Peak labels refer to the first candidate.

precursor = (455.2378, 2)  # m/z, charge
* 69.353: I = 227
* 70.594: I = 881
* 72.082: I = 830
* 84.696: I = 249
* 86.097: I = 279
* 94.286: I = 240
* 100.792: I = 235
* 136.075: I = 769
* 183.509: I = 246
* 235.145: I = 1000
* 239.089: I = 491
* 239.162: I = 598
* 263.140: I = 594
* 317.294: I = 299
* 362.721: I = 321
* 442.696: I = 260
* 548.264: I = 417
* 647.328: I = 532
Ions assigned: a2 = 235.15, immonium V = 72.08, immonium Y = 136.08, b2 = 263.14, y6 = 647.33, y5 = 548.26
Likeliest peptide: VYVSEGQK (high, 90%)
Modifications: none | Molecular formula: C40H64N10O14 | Explained intensity: 49% | Cleavages seen: 2 of 7 | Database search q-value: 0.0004 | Residues whose order the peaks leave open: V1-Y2, S4-K8

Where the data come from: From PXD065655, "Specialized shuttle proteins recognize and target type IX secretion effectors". Taxonomy: Flavobacterium johnsoniae. Experimental condition: strain: CJ1827 (streptomycin-resistant derivative of ATCC 17061); material: cell lysate; medium: Casitone Yeast Extract (CYE); extract: anti-GFP co-immunoprecipitation after DSSO cross-linking. Peptides were generated by digestion with trypsin. Mass spectrometer used: Q Exactive Plus. Fragment peaks have been charge-reduced to 1+ wherever their charge could be determined.